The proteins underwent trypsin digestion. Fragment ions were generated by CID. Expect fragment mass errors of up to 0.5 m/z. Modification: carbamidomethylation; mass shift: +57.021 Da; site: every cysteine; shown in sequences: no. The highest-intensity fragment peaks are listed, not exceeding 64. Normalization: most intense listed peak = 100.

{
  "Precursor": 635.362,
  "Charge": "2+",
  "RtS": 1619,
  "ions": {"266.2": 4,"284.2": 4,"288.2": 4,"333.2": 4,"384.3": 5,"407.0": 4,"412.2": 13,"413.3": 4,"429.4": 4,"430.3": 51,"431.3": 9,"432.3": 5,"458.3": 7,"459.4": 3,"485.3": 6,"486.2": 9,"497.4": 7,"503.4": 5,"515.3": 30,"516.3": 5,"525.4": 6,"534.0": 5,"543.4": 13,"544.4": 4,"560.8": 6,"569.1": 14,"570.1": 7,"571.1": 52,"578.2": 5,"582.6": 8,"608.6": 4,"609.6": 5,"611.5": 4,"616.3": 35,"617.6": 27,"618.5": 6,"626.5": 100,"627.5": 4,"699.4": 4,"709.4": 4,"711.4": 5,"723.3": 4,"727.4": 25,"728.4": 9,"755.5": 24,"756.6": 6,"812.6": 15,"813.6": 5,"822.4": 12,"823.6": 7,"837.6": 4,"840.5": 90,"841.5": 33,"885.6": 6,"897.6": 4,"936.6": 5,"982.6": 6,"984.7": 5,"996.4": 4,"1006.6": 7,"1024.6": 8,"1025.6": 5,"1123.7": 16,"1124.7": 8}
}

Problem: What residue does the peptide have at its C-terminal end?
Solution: It is lysine (K).

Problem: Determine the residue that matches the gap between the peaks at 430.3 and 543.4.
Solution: Delta = 113.1; match: leucine or isoleucine (L/I) (residue mass 113.1).

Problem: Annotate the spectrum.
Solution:
ion	m/z
y3	333.2
y4	430.3
y4 isotope	431.3
b5-H2O	497.4
b5	515.3
b5 isotope	516.3
y5-H2O	525.4
y5	543.4
y5 isotope	544.4
y11++	571.1
precursor-H2O++	626.5
a7	699.4
b7-H2O	709.4
b7	727.4
b7 isotope	728.4
y7	755.5
y7 isotope	756.6
a8	812.6
b8-H2O	822.4
b8	840.5
b8 isotope	841.5
y10	984.7
b10-H2O	1006.6
b10	1024.6
b10 isotope	1025.6
b11	1123.7
b11 isotope	1124.7

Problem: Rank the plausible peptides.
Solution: ERGGDIVLPSVK 0.99

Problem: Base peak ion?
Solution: Peak at m/z 626.5, assigned precursor-H2O++: the whole peptide after loss of water.

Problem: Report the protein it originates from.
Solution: Probable flavodoxin 2 (ykuP, O34589), residues 112 to 123.